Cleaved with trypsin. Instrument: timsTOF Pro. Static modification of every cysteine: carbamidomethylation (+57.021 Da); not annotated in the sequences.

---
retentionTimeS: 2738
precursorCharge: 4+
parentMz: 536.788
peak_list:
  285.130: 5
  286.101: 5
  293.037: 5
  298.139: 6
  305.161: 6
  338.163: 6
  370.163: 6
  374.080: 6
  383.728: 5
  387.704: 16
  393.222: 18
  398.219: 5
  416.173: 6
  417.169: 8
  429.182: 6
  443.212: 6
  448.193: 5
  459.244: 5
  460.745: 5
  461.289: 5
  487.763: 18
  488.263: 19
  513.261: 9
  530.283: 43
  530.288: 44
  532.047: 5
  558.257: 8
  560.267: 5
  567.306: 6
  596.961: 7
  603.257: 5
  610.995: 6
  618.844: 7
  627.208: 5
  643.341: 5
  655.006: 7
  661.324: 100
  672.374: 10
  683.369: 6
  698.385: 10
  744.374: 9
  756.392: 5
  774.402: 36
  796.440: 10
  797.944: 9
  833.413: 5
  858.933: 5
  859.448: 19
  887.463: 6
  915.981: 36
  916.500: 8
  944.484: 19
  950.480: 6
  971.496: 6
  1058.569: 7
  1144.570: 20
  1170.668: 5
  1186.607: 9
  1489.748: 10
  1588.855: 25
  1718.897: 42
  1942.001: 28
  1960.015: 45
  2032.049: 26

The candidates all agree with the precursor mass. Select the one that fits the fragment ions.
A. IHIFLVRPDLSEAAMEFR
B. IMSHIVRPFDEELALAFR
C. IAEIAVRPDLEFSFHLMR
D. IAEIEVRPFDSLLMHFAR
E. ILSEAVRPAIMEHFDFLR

Select D (IAEIEVRPFDSLLMHFAR). Compare the matched b and y ions: 0 for A, 1 for B, 6 for C, 12 for D and 1 for E.

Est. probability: 0.99
Identified fragments: y6^2 = 387.704, y3 = 393.222, MHF internal = 416.173, AEIE internal = 443.212, y8^2 = 487.763, y8^2 iso1 = 488.263, y4-17 = 513.261, y4 = 530.283, PFDSL internal = 560.267, y15^3 = 610.995, y5 = 661.324, y6 = 774.402, y14^2 = 859.448, y15^2 = 915.981, y16-18^2 = 971.496, y12 = 1489.748, y13 = 1588.855, y16-18 = 1942.001, y16 = 1960.015